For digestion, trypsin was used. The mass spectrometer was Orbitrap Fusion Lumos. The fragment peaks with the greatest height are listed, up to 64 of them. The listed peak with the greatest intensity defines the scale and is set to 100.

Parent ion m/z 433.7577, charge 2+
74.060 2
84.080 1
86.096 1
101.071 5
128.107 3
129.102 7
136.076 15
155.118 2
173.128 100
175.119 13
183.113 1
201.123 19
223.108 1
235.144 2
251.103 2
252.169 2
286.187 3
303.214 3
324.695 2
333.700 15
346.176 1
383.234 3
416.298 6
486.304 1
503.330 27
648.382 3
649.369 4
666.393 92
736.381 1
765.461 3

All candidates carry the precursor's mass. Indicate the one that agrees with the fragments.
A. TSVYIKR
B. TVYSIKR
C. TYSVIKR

TVYSIKR, candidate B.

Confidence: high, 99%
Interpreted peaks:
| m/z | ion |
|---|---|
| 175.119 | y_1 |
| 303.214 | y_2 |
| 416.298 | y_3 |
| 503.330 | y_4 |
| 252.169 | y_4++ |
| 666.393 | y_5 |
| 333.700 | y_5++ |
| 765.461 | y_6 |
| 383.234 | y_6++ |
| 201.123 | b_2 |
| 286.187 | y_2-NH3 |
| 486.304 | y_4-NH3 |
| 648.382 | y_5-H2O |
| 649.369 | y_5-NH3 |
| 324.695 | y_5-H2O++ |
| 183.113 | b_2-H2O |
| 346.176 | b_3-H2O |
| 74.060 | a_1 |
| 173.128 | a_2 |
| 223.108 | internal YS-CO |
| 251.103 | internal YS |
| 84.080 | Imm-K-NH3 |
| 86.096 | Imm-L/I |
| 136.076 | Imm-Y |